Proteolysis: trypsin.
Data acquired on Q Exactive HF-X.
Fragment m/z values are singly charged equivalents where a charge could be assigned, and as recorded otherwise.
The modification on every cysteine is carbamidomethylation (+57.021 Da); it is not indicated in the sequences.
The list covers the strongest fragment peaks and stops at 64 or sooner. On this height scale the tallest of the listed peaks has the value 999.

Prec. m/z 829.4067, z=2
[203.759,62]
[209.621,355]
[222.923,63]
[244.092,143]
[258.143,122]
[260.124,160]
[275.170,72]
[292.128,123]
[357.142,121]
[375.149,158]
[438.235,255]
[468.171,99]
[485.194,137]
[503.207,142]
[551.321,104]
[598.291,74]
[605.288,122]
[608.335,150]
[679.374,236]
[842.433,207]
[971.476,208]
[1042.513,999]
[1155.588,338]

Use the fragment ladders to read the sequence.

The precursor at m/z 829.4067 with charge 2+ has a neutral mass of 1656.799 Da.

The y ions, taken from the C-terminus, build up from water plus a proton (19.018):
y2 275.170: +256.152 = possibly K + Q (order not shown)
y3 438.235: +163.065 = Y
y4 551.321: +113.086 = L/I
y5 608.335: +57.014 = G
y6 679.374: +71.039 = A
y7 842.433: +163.059 = Y
y8 971.476: +129.043 = E
y9 1042.513: +71.037 = A
y10 1155.588: +113.075 = L/I
Last y -> MH+ (whole peptide): 502.22 = a gap of unknown composition

Reading the b ions from the N-terminus, with a proton (1.007) as the start:
b ion 260.124: +259.117 = possibly C(+57.02) + V, or K + M, or M + Q (order not shown)
b ion 375.149: +115.025 = D
b ion 503.207: +128.058 = Q

Sequence with mass gaps: [gap 259.117]DQLAEYAGLY[gap 256.152]. Read L as L or I.

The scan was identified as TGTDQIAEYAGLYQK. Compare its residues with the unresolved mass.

- TGT: calculated 259.117, observed 259.117
- QK: calculated 256.154, observed 256.152
Peptide mass: 1656.800 Da (calculated).

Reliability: 0.99
Peak assignments:
- 275.170: y2
- 438.235: y3
- 551.321: y4
- 608.335: y5
- 679.374: y6
- 842.433: y7
- 971.476: y8
- 1042.513: y9
- 1155.588: y10
- 260.124: b3
- 375.149: b4
- 503.207: b5
- 258.143: y2-NH3
- 357.142: b4-H2O
- 485.194: b5-H2O
- 244.092: int. DQ
- 292.128: int. YQ